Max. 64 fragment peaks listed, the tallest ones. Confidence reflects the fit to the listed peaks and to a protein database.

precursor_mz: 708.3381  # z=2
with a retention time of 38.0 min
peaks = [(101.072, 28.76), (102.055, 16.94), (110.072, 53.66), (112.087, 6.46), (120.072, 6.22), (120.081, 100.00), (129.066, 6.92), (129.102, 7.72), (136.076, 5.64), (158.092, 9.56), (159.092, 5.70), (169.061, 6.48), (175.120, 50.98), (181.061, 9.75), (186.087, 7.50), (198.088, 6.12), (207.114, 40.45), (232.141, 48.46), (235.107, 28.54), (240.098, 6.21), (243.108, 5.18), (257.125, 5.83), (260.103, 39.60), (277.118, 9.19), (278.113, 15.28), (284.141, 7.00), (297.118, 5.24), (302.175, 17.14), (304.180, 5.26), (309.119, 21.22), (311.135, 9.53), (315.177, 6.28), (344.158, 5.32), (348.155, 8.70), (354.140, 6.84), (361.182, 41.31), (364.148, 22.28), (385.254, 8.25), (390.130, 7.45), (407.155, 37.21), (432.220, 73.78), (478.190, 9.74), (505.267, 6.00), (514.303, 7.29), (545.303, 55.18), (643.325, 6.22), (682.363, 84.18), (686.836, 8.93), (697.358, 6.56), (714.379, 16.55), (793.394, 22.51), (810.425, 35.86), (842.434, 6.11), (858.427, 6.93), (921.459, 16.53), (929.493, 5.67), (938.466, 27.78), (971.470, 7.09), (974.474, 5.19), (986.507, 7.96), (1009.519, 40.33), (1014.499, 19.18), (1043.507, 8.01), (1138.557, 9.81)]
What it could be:
#1 [Carbamyl]-SFEAQQHLAEGR | 0.90
Formula: C59H90N20O21
Backbone bonds with an ion: 11 of 11
Precursor neutral mass: 1414.662 Da
Matched peaks:
immonium Q 101.072
immonium E 102.055
immonium H 110.072
immonium R-NH3 112.087
immonium F 120.081
y1-NH3 158.092
y1 175.120
y2 232.141
internal QQ 257.125
b2-H2O 260.103
internal FE 277.118
b2 278.113
y3-NH3 344.158
internal FEA 348.155
y3 361.182
b3 407.155
y4 432.220
b4 478.190
y9^2 505.267
y5 545.303
y11^2 643.325
y6 682.363
y7-NH3 793.394
y7 810.425
y8-NH3 921.459
y8 938.466
y9 1009.519
y10 1138.557

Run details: Material from Arabidopsis thaliana was analysed. Recorded for this sample: strain: Col-0; genotype: wild type; extract: heat-stable protein fraction. Protein digestion was performed with trypsin. Fragmentation by HCD; spectra measured on Q Exactive HF.